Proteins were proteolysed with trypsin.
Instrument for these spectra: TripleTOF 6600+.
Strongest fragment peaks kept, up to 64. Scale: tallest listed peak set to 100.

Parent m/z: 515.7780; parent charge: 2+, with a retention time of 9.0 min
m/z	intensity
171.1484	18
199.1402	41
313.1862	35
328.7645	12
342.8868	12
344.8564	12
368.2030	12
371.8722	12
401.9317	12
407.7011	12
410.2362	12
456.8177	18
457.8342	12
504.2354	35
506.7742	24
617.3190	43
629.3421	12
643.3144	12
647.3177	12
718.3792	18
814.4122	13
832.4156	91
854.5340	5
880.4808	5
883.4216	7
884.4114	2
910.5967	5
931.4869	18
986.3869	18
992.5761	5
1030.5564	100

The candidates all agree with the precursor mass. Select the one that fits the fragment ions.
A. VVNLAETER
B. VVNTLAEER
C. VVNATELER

Answer B: VVNTLAEER.

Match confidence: high
Fragment annotation: a2 (171.1484), b2 (199.1402), b3 (313.1862), y7-H2O^2+ (407.7011), y4 (504.2354), p-H2O^2+ (506.7742), y5 (617.3190), y6 (718.3792), y7-H2O (814.4122), y7 (832.4156), y8 (931.4869), p (1030.5564)